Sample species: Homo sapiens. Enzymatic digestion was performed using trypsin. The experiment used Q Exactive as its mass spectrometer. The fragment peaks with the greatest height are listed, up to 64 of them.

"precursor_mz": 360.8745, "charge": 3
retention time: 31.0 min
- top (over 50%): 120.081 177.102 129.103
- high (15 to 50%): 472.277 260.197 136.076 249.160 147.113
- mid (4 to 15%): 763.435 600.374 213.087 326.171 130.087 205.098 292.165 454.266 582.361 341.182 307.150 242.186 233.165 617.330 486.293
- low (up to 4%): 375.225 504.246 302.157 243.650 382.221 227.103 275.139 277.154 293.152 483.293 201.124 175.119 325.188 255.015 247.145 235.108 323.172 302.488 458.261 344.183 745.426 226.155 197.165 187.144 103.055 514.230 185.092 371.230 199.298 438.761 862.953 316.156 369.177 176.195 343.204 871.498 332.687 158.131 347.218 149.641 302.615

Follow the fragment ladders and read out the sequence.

Precursor record: m/z 360.8745 | charge 3+ | neutral mass 1079.602 Da.

The y series is read from the C-terminus and starts from water plus a proton (19.018):
y1 147.113: +128.095 = K
y2 260.197: +113.084 = L/I
y3 375.225: +115.028 = D
y4 472.277: +97.052 = P
y5 600.374: +128.097 = K
y6 763.435: +163.061 = Y
Subtracting the last y ion from MH+: 317.17 = a gap, not read here

The steps fix {317.17}YKPDLK, where a mass stands for residues that they leave open. Leu and Ile weigh the same, so both are written L.

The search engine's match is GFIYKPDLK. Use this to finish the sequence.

GFI accounts for the 317.17 gap (calc. 317.174).
The whole peptide comes to 1079.602 Da, against 1079.602 measured.

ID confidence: 99%
What each peak is:
mz,ion
120.081,Imm-F
177.102,a2
129.103,y1-H2O
472.277,y4
260.197,y2
136.076,Imm-Y
249.160,IY-CO internal
147.113,y1
763.435,y6
600.374,y5
213.087,PD internal
326.171,PDL internal
130.087,y1-NH3
205.098,b2
292.165,YK internal
454.266,y4-H2O
582.361,y5-H2O
341.182,KPD internal
242.186,y2-H2O
375.225,y3
504.246,YKPD internal
382.221,y6(2+)
277.154,IY internal
745.426,y6-H2O
226.155,KP internal
185.092,PD-CO internal
438.761,y7(2+)